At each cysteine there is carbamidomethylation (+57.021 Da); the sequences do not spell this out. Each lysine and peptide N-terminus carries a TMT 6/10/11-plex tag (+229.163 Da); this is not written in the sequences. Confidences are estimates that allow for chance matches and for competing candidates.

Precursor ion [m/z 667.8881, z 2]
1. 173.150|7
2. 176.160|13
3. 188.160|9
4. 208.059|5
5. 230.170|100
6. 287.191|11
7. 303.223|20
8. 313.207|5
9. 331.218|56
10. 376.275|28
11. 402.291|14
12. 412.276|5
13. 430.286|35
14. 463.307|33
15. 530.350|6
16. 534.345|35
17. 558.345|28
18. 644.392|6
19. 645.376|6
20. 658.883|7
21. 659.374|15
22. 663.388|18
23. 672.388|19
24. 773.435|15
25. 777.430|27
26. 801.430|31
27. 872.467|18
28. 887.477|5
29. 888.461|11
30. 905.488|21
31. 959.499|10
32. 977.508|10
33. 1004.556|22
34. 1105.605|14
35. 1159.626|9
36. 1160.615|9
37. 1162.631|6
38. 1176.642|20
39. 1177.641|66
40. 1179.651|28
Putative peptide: TVQNEASK [0.99]
Mods: only the fixed ones; Calculated monoisotopic mass: 1333.7607 Da; Mass error: +0.7 ppm; Intensity explained: 74%; Backbone bonds with an ion: 7 of 7; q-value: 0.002; From protein: Fibrinogen beta chain (Fgb, Q8K0E8); Position in protein: 350-357; Precursor neutral mass: 1333.762 Da; Cleavage: one end was not made by the enzyme; Residues the ladder does not order: none
Fragment assignments:
230.170 → cleaved tag
331.218 → b1
534.345 → y3
430.286 → b2
463.307 → y2
801.430 → b5
558.345 → b3
376.275 → y1
777.430 → y5
1004.556 → y7
905.488 → y6
303.223 → a1
672.388 → b4
872.467 → b6
663.388 → y4
659.374 → p-17^2+
773.435 → a5
402.291 → a2
888.461 → y6-17
959.499 → b7
658.883 → p-18^2+
530.350 → a3
645.376 → y4-18
644.392 → a4
412.276 → b2-18
887.477 → y6-18

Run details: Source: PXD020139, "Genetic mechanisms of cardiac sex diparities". Species: Mus musculus. Experimental condition: material: heart; mixed conditions: sexes and strains or genotypes in one TMT set; fraction: 3. Proteins were proteolysed with trypsin. Precursors were fragmented using HCD; instrument: Q Exactive HF.